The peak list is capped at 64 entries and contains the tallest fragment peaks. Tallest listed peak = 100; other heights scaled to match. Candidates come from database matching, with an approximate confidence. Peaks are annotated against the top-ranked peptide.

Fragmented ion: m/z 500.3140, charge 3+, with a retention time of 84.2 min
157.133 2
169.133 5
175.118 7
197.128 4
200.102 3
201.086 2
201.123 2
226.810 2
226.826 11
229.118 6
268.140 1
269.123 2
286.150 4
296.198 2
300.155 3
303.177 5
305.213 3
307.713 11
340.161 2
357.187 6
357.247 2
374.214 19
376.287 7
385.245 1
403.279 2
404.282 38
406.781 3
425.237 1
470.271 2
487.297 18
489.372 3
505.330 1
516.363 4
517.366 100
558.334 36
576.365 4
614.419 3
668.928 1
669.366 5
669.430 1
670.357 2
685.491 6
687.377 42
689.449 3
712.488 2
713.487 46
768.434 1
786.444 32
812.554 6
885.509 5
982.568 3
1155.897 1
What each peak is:
175.12  y1
303.18  y2
374.21  y3
487.30  y4
558.33  y5
687.38  y6
786.44  y7
885.51  y8
982.57  y9
404.28  b1
517.37  b2
614.42  b3
713.49  b4
812.55  b5
286.15  y2-17
357.19  y3-17
470.27  y4-17
669.37  y6-18
768.43  y7-18
376.29  a1
489.37  a2
685.49  a4
169.13  int. PV-28
197.13  int. PV
200.10  int. AQ
201.09  int. EA
201.12  int. VE-28
229.12  int. VE
296.20  int. PVV
300.16  int. VEA
425.24  int. PVVE
305.21  whole tag
Sequence: [+304.2071]-VIPVVEAIAQR
Assignment confidence: 0.99
Modifications: a TMTpro tag on the N-terminus
Formula: C62[13C]7H120N16[15N]2O18
Precursor mass error: -0.1 ppm
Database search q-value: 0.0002
Order not fixed by the main ion series: none

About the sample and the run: Proteins were proteolysed with trypsin. Instrument: Orbitrap Fusion Lumos.